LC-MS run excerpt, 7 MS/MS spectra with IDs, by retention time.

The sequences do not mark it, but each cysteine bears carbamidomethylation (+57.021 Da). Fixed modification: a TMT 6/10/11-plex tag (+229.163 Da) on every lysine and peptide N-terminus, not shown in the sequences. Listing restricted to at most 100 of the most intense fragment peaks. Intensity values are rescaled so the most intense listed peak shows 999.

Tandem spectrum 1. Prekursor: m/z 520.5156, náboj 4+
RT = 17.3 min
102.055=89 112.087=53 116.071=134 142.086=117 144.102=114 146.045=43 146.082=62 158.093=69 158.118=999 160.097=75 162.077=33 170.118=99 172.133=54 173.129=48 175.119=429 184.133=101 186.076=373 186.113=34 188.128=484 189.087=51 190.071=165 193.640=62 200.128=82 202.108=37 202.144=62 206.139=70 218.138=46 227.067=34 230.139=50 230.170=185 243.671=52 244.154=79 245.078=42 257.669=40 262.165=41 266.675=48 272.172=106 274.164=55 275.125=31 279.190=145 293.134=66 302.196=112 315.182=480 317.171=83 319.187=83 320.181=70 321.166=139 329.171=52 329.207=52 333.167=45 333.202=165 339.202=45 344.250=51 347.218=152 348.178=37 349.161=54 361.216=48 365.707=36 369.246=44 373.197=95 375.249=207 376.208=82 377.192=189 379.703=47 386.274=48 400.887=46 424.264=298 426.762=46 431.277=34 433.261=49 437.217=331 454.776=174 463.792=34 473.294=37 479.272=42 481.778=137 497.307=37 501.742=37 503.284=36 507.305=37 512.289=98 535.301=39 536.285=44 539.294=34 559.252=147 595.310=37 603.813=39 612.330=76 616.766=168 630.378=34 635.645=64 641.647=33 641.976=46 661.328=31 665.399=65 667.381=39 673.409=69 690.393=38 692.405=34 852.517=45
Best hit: RQDEDEDDSLKDR - 0.99
Error: +2.5 ppm
Intensity explained: 30%
Precursor neutral mass: 2078.033 Da
Annotation: imm(E) = 102.055 | imm(R-NH3) = 112.087 | y1-NH3 = 158.093 | y1 = 175.119 | b1 2+ = 193.640 | tag ion = 230.170 | b2 2+ = 257.669 | b3 2+ = 315.182 | b4 2+ = 379.703 | b1 = 386.274 | y5 2+ = 424.264 | b5 2+ = 437.217 | y6 2+ = 481.778 | b2-NH3 = 497.307 | b6 2+ = 501.742 | y7 2+ = 539.294 | b7 2+ = 559.252 | y8 2+ = 603.813 | b3-NH3 = 612.330 | b8 2+ = 616.766 | y3-NH3 = 630.378 | b12 3+ = 635.645 | y9 2+ = 661.328 | internal-DSLK = 673.409

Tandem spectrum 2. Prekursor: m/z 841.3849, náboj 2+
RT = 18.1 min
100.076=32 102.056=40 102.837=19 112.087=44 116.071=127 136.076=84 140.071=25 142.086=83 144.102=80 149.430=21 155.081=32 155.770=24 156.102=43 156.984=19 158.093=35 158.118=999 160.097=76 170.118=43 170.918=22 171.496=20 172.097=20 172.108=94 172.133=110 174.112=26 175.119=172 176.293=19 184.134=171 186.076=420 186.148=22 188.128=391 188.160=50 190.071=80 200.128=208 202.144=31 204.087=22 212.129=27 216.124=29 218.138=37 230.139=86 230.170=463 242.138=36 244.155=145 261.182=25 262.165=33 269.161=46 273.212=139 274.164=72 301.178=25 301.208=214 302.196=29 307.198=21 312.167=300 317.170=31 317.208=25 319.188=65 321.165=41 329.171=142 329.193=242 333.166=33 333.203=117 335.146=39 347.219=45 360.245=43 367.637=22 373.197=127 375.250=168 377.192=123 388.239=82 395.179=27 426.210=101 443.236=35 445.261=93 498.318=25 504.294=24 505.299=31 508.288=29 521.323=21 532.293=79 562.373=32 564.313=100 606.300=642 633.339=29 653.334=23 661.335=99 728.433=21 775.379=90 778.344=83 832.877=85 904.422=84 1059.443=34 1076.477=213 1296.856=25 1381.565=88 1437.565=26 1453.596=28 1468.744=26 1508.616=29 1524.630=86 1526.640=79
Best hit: ASGSENEGDYNPGR - 0.99
Error: +0.6 ppm
Intensity explained: 39%
Precursor neutral mass: 1680.755 Da
Annotation: imm(E) = 102.056 | imm(R-NH3) = 112.087 | imm(Y) = 136.076 | y1-NH3 = 158.093 | y1 = 175.119 | tag ion = 230.170 | a1 = 273.212 | b1 = 301.208 | y3-NH3 = 312.167 | y3 = 329.193 | a2 = 360.245 | b2 = 388.239 | y4-NH3 = 426.210 | y4 = 443.236 | b3 = 445.261 | b4 = 532.293 | y5 = 606.300 | a5 = 633.339 | b5 = 661.335 | b6 = 775.379 | y7 = 778.344 | precursor-NH3 2+ = 832.877 | b7 = 904.422 | b9-NH3 = 1059.443 | b9 = 1076.477 | y13 = 1381.565

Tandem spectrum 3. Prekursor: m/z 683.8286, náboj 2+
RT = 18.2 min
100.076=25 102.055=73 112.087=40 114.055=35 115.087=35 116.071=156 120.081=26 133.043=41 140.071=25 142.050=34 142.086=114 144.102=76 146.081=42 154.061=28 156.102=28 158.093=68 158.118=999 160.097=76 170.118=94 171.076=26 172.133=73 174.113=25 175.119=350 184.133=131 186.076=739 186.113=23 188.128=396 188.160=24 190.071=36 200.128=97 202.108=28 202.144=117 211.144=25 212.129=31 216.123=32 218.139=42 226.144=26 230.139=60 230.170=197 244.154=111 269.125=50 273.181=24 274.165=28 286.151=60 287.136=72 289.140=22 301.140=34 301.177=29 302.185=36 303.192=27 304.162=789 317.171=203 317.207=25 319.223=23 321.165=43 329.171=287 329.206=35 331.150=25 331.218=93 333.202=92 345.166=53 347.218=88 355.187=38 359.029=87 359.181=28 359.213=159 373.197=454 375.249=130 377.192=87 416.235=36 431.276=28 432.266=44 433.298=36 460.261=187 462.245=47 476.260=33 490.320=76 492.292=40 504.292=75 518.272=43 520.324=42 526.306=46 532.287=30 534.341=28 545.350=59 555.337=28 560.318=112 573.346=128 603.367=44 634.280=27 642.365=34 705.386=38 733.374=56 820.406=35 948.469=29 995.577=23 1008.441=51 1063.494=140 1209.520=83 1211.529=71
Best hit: ETICSQDER - 0.99
Error: +2.1 ppm
Intensity explained: 29%
Precursor neutral mass: 1365.643 Da
Annotation: imm(E) = 102.055 | imm(R-NH3) = 112.087 | imm(C(cam)) = 133.043 | y1-NH3 = 158.093 | y1 = 175.119 | tag ion = 230.170 | y2-H2O = 286.151 | y2-NH3 = 287.136 | y2 = 304.162 | a1 = 331.218 | b1 = 359.213 | a2 = 432.266 | b2 = 460.261 | a3 = 545.350 | b3-H2O = 555.337 | b3 = 573.346 | y5 = 634.280 | a4 = 705.386 | b4 = 733.374 | b5 = 820.406 | b6 = 948.469 | y8 = 1008.441 | b7 = 1063.494

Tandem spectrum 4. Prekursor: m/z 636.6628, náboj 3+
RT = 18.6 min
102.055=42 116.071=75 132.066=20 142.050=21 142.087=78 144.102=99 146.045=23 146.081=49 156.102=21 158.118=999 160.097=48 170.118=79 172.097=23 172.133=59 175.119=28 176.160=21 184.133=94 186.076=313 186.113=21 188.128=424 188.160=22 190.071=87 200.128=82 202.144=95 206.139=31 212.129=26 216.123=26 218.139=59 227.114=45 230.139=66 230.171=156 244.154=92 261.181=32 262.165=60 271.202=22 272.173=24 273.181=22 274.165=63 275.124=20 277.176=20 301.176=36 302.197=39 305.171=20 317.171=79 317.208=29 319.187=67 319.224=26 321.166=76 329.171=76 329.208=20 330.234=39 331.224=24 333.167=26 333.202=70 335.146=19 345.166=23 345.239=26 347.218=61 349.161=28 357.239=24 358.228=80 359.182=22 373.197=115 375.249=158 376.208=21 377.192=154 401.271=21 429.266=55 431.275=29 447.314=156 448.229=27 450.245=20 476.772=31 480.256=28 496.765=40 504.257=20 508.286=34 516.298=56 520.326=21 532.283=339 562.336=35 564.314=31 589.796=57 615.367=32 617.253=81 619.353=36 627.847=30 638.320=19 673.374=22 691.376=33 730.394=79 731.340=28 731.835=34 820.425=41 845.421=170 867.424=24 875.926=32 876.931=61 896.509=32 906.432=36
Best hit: QASVDDSREEDKA - 0.99
Error: +1.5 ppm
Intensity explained: 22%
Precursor neutral mass: 1906.967 Da
Annotation: imm(E) = 102.055 | tag ion = 230.171 | a1 = 330.234 | b1 = 358.228 | a2 = 401.271 | b2 = 429.266 | y2 = 447.314 | y6-NH3 2+ = 480.256 | b3 = 516.298 | y7 2+ = 532.283 | y3 = 562.336 | y8 2+ = 589.796 | b4 = 615.367 | y4-H2O = 673.374 | y4 = 691.376 | b5 = 730.394 | b11 2+ = 731.340 | b11 2+ 13C = 731.835 | y5 = 820.425 | b6 = 845.421

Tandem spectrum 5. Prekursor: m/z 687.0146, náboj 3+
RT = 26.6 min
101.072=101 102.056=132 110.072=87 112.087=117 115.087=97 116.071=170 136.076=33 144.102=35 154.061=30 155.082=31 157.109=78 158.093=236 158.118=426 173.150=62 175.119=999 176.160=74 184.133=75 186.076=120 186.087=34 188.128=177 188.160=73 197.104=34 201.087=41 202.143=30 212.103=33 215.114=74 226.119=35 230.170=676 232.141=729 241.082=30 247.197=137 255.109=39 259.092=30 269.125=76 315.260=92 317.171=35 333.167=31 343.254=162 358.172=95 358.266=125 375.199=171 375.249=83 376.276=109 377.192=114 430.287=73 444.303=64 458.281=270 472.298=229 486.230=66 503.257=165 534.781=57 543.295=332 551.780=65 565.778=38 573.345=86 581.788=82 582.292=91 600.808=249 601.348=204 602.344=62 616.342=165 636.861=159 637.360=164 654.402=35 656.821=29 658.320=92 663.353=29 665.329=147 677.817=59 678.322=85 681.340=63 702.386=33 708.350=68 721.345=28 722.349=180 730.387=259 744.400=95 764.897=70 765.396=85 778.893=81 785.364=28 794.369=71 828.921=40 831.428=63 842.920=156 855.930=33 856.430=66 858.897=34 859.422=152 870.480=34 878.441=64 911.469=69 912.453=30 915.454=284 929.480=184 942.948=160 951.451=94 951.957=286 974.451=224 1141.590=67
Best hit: LEEEEDRGQQLQAER - 0.99
Error: +1.9 ppm
Intensity explained: 53%
Precursor neutral mass: 2058.022 Da
Annotation: imm(Q) = 101.072 | imm(E) = 102.056 | imm(R-NH3) = 112.087 | y1-H2O = 157.109 | y1-NH3 = 158.093 | y1 = 175.119 | internal-GQ = 186.087 | internal-AE = 201.087 | tag ion = 230.170 | internal-EE-H2O = 241.082 | internal-EE = 259.092 | a1 = 315.260 | b1 = 343.254 | y3-NH3 = 358.172 | y3 = 375.199 | a2 = 444.303 | b2 = 472.298 | y4-NH3 = 486.230 | y4 = 503.257 | y9-NH3 2+ = 534.781 | y9 2+ = 543.295 | b7 2+ = 565.778 | a3 = 573.345 | y10 2+ = 600.808 | y5 = 616.342 | y11-NH3 2+ = 656.821 | b9 2+ = 658.320 | y11 2+ = 665.329 | precursor-NH3 3+ = 681.340 | a4 = 702.386 | b10 2+ = 722.349 | b4 = 730.387 | y6 = 744.400 | b11 2+ = 778.893 | y13-H2O 2+ = 785.364 | y13 2+ = 794.369 | a5 = 831.428 | b12 2+ = 842.920 | y14 2+ = 858.897 | b5 = 859.422 | b13 2+ = 878.441 | y8-H2O = 911.469 | y8-NH3 = 912.453 | y8 = 929.480 | b6 = 974.451

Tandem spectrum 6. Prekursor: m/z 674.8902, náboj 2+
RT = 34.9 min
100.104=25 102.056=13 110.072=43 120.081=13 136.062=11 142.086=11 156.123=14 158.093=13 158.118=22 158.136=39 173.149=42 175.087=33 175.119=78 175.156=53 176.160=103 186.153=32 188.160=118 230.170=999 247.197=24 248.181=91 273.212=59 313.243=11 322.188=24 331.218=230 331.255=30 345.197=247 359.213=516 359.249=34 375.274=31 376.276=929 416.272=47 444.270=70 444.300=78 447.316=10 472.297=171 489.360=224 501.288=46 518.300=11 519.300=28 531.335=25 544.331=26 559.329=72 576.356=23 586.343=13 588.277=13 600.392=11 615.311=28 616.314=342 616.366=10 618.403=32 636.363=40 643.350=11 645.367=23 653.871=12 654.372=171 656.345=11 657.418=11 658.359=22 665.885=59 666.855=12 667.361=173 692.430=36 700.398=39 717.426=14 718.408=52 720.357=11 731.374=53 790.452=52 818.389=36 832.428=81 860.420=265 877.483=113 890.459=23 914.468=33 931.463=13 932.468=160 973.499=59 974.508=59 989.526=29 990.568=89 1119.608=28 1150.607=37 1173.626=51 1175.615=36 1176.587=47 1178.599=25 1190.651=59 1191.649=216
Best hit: ELSDGEIK - 0.99
Error: +0.5 ppm
Intensity explained: 56%
Precursor neutral mass: 1347.766 Da
Annotation: imm(E) = 102.056 | tag ion = 230.170 | a1 = 331.218 | b1 = 359.213 | y1-NH3 = 359.249 | y1 = 376.276 | a2 = 444.300 | b2 = 472.297 | y2 = 489.360 | a3 = 531.335 | b3 = 559.329 | y3-H2O = 600.392 | y3 = 618.403 | b4-H2O = 656.345 | y4-H2O = 657.418 | precursor-H2O 2+ = 665.885 | b5 = 731.374 | y5 = 790.452 | a6 = 832.428 | b6 = 860.420 | y6 = 877.483 | b7 = 973.499 | b7 13C = 974.508 | y7 = 990.568

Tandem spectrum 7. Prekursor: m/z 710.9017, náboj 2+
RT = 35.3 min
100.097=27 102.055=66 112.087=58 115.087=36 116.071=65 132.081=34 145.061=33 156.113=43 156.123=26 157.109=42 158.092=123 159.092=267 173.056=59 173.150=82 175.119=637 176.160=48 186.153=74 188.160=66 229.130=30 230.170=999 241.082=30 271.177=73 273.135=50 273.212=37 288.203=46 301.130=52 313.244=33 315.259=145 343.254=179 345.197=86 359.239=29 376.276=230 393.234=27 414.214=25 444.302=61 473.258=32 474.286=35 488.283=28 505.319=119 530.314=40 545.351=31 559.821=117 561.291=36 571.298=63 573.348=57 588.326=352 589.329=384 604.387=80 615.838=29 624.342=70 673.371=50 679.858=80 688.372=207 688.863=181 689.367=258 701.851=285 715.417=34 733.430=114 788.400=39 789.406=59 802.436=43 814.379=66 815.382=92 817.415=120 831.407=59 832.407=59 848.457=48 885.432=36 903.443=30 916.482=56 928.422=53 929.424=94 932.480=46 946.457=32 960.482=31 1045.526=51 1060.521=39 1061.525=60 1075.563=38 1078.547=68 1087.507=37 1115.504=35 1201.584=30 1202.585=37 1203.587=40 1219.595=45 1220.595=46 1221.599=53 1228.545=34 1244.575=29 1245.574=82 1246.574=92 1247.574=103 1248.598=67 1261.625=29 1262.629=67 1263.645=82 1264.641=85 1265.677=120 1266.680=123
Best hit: LTEDEVEK - 0.99
Error: +1.8 ppm
Intensity explained: 30%
Precursor neutral mass: 1419.789 Da
Annotation: imm(E) = 102.055 | tag ion = 230.170 | a1 = 315.259 | b1 = 343.254 | y1 = 376.276 | b2 = 444.302 | y2 = 505.319 | a3 = 545.351 | b3 = 573.348 | y3 = 604.387 | b4 = 688.372 | y4-H2O = 715.417 | y4 = 733.430 | b5 = 817.415 | y5 = 848.457 | b6 = 916.482 | y6-NH3 = 960.482 | b7 = 1045.526 | y7-NH3 = 1061.525 | y7 = 1078.547

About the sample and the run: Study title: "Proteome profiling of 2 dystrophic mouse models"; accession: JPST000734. organism=Mus musculus. Sample details: strain: C57BL/6 background; material: tibialis anterior muscle; health: mixed: healthy and Duchenne muscular dystrophy models; multiplexed genotypes: wild type, mdx, mdx52 (3 mice each); fraction: IEF fraction 23. The proteins had been digested by trypsin. For these measurements the instrument was Q Exactive and fragmentation was done by HCD.